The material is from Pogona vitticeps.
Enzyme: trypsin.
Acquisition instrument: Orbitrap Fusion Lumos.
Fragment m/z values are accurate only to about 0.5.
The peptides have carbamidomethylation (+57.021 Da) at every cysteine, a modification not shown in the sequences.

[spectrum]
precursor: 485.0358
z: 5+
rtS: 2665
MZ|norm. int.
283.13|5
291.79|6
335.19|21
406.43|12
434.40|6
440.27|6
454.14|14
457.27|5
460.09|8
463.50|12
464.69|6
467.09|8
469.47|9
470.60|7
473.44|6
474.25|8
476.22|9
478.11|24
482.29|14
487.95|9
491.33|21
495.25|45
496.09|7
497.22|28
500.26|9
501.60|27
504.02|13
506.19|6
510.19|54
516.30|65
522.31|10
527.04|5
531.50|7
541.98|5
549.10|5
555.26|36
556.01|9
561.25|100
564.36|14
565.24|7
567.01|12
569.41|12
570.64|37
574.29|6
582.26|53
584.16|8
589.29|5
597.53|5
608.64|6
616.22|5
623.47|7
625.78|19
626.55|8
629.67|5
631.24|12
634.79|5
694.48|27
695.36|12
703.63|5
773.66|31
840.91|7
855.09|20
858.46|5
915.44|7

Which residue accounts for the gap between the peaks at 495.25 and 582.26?
Measured gap 87.01 versus residue mass 87.03: a match to serine (S).

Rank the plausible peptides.
EGNVRVSRELAGHTGYLSCCR, secure, 99%

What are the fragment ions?
283.13 b3-H2O, 335.19 y2, 469.47 b13^3, 478.11 y3-NH3, 495.25 y3, 496.09 y3 isotope, 522.31 b15^3, 570.64 b10^2 or b16-H2O^3, 582.26 y4, 694.48 b13-H2O^2, 703.63 b13^2, 773.66 b15-H2O^2, 855.09 b16-H2O^2, 858.46 y6, 915.44 y7

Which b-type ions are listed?
b13 and b15.

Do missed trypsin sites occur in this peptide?
The enzyme failed to cut after R5 and R8, giving a count of 2.